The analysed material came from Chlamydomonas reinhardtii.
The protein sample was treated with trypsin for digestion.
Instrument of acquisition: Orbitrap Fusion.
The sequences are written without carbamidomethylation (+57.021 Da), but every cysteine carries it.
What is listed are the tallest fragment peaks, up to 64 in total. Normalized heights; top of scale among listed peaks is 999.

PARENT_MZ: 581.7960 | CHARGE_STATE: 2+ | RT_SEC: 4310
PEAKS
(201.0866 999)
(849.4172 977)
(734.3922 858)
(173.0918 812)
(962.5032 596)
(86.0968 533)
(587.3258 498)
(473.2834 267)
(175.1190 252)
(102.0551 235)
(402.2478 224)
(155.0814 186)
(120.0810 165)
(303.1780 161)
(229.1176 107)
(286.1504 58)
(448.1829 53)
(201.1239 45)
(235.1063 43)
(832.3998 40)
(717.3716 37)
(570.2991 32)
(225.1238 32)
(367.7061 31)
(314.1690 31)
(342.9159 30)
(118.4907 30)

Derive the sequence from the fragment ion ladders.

The precursor has m/z 581.7960 and charge 2+, which gives a neutral mass of 1161.577 Da.

y ions read from the C-terminal end; the starting point is water plus a proton (19.018):
y1 175.1190: +156.1012 = R
y2 303.1780: +128.0590 = Q
y3 402.2478: +99.0698 = V
y4 473.2834: +71.0356 = A
y5 587.3258: +114.0424 = N
y6 734.3922: +147.0664 = F
y7 849.4172: +115.0250 = D
y8 962.5032: +113.0860 = L/I
Gap from the last y ion to MH+: 200.08 = a mass that would fit A + E

b series, read from the N-terminus, starting from a proton (1.007):
b2 201.0866: +200.0793 = a mass that would fit A + E
b3 314.1690: +113.0824 = L/I

Combined: (200.0793 Da)LDFNAVQR. These steps give only the mass of each gap. Each L may be isoleucine.

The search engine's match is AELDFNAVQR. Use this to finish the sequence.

- AE: calculated 200.080, observed 200.0793
Calculated mass 1161.578 Da; observed 1161.577 Da.

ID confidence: confident, 99%
Assignments: 175.1190 = y1, 303.1780 = y2, 402.2478 = y3, 473.2834 = y4, 587.3258 = y5, 734.3922 = y6, 367.7061 = y6^2, 849.4172 = y7, 962.5032 = y8, 201.0866 = b2, 314.1690 = b3, 286.1504 = y2-NH3, 570.2991 = y5-NH3, 717.3716 = y6-NH3, 832.3998 = y7-NH3, 173.0918 = a2, 201.1239 = LD-CO internal, 229.1176 = LD internal, 448.1829 = DFNA internal, 86.0968 = imm. L/I, 102.0551 = imm. E, 120.0810 = imm. F